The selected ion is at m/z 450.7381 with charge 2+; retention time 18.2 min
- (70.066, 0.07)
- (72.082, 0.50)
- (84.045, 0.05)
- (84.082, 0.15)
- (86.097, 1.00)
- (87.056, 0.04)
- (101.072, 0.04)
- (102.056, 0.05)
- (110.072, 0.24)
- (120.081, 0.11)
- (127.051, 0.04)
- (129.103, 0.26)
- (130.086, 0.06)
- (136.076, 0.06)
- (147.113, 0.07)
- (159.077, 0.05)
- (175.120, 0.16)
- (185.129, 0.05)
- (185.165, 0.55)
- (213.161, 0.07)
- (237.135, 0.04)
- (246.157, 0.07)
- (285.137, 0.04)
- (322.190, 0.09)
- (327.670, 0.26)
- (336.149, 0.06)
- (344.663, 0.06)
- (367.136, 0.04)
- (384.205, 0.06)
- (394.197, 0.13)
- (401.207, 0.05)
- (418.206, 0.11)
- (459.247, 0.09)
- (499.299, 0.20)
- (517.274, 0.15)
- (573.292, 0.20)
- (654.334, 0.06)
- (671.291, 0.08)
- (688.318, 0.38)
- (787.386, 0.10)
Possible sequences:
- VFHVEGGR | 99%
Elemental formula: C40H61N13O11 | Bond coverage: 5 of 7 | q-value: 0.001 | Observed mass: 899.462 Da | Order not shown by the fragments: E5-G7
Annotated peaks: 72.082 immonium V, 84.045 immonium E-H2O, 102.056 immonium E, 110.072 immonium H, 120.081 immonium F, 175.120 y(1), 327.670 y(6)(2+), 384.205 b(3), 401.207 y(7)(2+), 418.206 y(4), 517.274 y(5), 654.334 y(6)

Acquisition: The sample analysed here came from Fusarium graminearum. Recorded for this sample: extract: stress granule-enriched fraction. The proteins had been digested by trypsin. The spectra were recorded on Q Exactive.